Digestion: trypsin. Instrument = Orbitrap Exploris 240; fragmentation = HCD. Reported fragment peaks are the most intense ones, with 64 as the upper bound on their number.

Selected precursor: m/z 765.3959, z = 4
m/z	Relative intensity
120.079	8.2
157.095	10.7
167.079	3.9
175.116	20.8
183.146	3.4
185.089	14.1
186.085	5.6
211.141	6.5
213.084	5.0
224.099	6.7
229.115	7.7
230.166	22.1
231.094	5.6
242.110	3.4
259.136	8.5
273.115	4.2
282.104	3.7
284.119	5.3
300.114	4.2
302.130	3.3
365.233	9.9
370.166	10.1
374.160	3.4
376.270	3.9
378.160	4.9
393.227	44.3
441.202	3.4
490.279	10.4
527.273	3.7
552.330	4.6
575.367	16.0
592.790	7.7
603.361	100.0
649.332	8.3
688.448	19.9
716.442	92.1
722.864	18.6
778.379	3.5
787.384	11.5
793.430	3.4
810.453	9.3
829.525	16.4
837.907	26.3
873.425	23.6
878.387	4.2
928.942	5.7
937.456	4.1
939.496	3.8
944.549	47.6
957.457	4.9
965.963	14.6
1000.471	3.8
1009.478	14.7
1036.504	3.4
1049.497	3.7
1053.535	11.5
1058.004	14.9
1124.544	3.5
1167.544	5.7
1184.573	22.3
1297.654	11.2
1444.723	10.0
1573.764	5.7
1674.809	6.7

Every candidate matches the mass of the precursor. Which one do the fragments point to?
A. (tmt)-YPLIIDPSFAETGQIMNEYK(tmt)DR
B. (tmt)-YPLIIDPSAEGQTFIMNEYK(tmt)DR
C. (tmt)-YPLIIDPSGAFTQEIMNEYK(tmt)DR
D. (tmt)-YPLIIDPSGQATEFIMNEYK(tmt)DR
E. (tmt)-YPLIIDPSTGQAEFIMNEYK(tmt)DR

D fits best. Matched fragment ions of the b and y series: 18 for A, 20 for B, 19 for C, 26 for D and 22 for E.

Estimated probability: 99%
Annotation:
immonium F 120.08
PS-CO internal 157.10
PS-H2O internal 167.08
y1 175.12
PL-CO internal 183.15
PS internal 185.09
GQ internal 186.09
PL internal 211.14
DP internal 213.08
PSG-H2O internal 224.10
ID internal 229.12
tag ion 230.17
TE internal 231.09
PSG internal 242.11
y2-NH3 273.12
DPS-H2O internal 282.10
ATE-H2O internal 284.12
DPS internal 300.11
ATE internal 302.13
a1 365.23
PSGQ internal 370.17
TEF internal 378.16
b1 393.23
PSGQA internal 441.20
b2 490.28
y6++ 527.27
PLIID internal 552.33
a3 575.37
y7++ 592.79
b3 603.36
y8++ 649.33
a4 688.45
b4 716.44
y9++ 722.86
y10-H2O++ 778.38
y10++ 787.38
y4-NH3 793.43
y4 810.45
b5 829.53
y11++ 837.91
y12++ 873.43
y13-NH3++ 928.94
y13++ 937.46
y5 939.50
b6 944.55
y14-NH3++ 957.46
y14++ 965.96
y15-H2O++ 1000.47
y15++ 1009.48
y6-NH3 1036.50
y16-NH3++ 1049.50
y6 1053.54
y16++ 1058.00
y7-NH3 1167.54
y7 1184.57
y8 1297.65
y9 1444.72
y10 1573.76
y11 1674.81